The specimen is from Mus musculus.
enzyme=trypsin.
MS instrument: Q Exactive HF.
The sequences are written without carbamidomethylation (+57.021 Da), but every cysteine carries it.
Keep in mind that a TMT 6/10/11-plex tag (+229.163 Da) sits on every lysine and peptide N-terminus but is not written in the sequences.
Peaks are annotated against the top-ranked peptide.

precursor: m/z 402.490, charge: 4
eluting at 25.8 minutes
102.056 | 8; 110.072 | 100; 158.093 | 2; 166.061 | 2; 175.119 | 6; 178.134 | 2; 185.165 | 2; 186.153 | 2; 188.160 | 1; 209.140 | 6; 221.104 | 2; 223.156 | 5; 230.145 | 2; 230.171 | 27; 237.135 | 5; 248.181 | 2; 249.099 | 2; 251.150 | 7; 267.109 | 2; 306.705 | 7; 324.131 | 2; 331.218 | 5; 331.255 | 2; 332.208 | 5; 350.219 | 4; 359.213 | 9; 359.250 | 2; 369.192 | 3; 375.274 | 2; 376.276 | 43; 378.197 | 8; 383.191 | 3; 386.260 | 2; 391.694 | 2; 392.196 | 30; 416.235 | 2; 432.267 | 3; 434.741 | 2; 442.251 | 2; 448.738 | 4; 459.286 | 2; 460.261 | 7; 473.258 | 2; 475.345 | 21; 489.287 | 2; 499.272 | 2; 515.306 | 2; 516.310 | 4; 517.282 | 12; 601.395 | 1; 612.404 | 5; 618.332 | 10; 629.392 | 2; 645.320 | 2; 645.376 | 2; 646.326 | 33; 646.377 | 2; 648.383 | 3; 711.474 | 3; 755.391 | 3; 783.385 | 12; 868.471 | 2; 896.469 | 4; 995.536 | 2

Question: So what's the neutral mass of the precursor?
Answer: That works out to 1605.931 Da: (m/z − 1.00728) × 4.

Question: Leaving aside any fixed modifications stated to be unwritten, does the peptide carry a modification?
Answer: No modification to report.

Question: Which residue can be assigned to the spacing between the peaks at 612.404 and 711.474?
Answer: Gap 99.070: valine (V), residue mass 99.068.

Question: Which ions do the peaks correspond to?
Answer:
ion	m/z
y_1 +K	376.276
y_2 +V	475.345
y_3 +H	612.404
y_3++	306.705
y_4 +V	711.474
b_1 +E	359.213
b_2 +T	460.261
b_3 +G	517.282
b_4 +E	646.326
b_5 +H	783.385
b_5++	392.196
b_6 +L	896.469
b_6++	448.738
b_7 +V	995.536
y_1-NH3	359.250
b_2-H2O	442.251
b_3-H2O	499.272
b_5-H2O++	383.191
a_1	331.218
a_2	432.267
a_3	489.287
a_4	618.332
a_5	755.391
a_6	868.471
int. VH-CO	209.140
int. HL-CO	223.156
int. VH	237.135
int. EH-H2O	249.099
int. HL	251.150
int. EH	267.109
int. GEH	324.131
int. HLV	350.219
immonium E	102.056
immonium H	110.072
whole tag	230.171

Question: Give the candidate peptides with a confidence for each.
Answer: ETGEHLVHVK (confident)

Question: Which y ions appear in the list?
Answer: y1, y2, y3 and y4.

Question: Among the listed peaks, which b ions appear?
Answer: b1, b2, b3, b4, b5, b6 and b7.

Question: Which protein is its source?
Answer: Filamin-A (Flna, Q8BTM8), residues 2015 to 2024.